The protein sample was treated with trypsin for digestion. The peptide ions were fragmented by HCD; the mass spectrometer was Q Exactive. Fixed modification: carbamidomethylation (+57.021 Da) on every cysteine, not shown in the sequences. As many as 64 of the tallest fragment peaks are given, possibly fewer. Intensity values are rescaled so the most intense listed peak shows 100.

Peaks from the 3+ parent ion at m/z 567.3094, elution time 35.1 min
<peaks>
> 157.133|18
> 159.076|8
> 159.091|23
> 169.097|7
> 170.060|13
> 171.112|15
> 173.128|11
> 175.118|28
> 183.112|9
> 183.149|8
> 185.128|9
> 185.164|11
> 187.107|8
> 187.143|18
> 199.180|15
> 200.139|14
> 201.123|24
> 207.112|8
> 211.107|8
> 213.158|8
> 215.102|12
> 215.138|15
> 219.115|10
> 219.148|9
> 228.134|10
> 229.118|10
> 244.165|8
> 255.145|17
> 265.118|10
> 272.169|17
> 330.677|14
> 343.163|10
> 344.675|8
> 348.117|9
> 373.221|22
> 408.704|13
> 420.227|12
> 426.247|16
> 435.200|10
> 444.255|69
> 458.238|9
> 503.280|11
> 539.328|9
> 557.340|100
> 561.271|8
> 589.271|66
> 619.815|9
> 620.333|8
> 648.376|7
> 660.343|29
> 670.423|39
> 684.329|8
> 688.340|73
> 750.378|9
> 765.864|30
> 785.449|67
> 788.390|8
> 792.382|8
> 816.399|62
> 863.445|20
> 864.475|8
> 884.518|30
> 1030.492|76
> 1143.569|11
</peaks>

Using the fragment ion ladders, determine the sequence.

For the precursor at m/z 567.3094 in charge state 3+, the neutral mass is 1698.906 Da.

y ladder, starting at 19.018 for water plus a proton, read from the C-terminus:
y1 175.118: +156.100 = R
y2 272.169: +97.051 = P
y3 373.221: +101.052 = T
y4 444.255: +71.034 = A
y5 557.340: +113.085 = L/I
y6 670.423: +113.083 = L/I
y7 785.449: +115.026 = D
y8 884.518: +99.069 = V
Step from the final y ion to the whole peptide (MH+): 815.40 = a gap that this step does not resolve

b-ion series, N-terminus onward, starting at 1.007 (a proton):
b? 435.200: +434.193 = a gap that this step does not resolve
b? 589.271: +154.071 = a gap consistent with G + P
b? 688.340: +99.069 = V
b? 816.399: +128.059 = Q
b? 1030.492: +214.093 = a gap consistent with D + V
b? 1143.569: +113.077 = L/I

These steps get as far as <gap 434.193><gap 154.071>VQVDLLATPR, leaving the gaps open. Leu and Ile weigh the same, so both are written L.

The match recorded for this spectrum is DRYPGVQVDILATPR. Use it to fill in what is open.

Gap 434.193 -> DRY (434.191)
Gap 154.071 -> PG (154.074)
Whole peptide: calculated 1698.905 Da, measured 1698.906.

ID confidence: confident
Ion assignments:
ion	m/z
y5+	557.340
b9+	1030.492
b6+	688.340
y4+	444.255
y7+	785.449
b5+	589.271
b7+	816.399
y6+	670.423
y8+	884.518
a6+	660.343
y1+	175.118
internal DI-CO	201.123
y3+	373.221
internal LA-CO	157.133
y2-NH3+	255.145
y2+	272.169
y4-H2O+	426.247
internal VQ-CO	200.139
b7++	408.704
internal VD	215.102
b10+	1143.569
internal DI	229.118
b3+	435.200
internal QVD	343.163
internal VQ	228.134
internal LA	185.128
b8++	458.238
y5-H2O+	539.328
internal VD-CO	187.107
b6++	344.675